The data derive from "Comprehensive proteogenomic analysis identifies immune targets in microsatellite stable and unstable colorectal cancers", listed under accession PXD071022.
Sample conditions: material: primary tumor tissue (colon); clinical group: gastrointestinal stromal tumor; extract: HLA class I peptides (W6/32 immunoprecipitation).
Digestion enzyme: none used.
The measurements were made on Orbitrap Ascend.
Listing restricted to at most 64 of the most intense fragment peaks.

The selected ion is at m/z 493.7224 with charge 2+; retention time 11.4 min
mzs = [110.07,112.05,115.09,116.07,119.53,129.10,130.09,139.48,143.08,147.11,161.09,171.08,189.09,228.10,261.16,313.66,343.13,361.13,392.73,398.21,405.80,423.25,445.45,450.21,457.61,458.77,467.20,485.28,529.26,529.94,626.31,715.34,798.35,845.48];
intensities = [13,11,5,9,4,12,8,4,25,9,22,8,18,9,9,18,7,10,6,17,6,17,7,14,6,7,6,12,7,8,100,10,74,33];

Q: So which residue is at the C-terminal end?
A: Lysine (K).

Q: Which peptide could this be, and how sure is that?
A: STGDPMHNK
Probability correct: 99%

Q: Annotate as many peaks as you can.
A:
147.11 y_1 +K
261.16 y_2 +N
398.21 y_3 +H
529.26 y_4 +M
626.31 y_5 +P
313.66 y_5++
798.35 y_7 +GD
450.21 y_8++ +T
189.09 b_2 +ST
361.13 b_4 +GD
129.10 y_1-H2O
130.09 y_1-NH3
171.08 b_2-H2O
228.10 b_3-H2O
343.13 b_4-H2O
161.09 a_2
110.07 immonium H

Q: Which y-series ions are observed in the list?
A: y1, y2, y3, y4, y5, y7 and y8.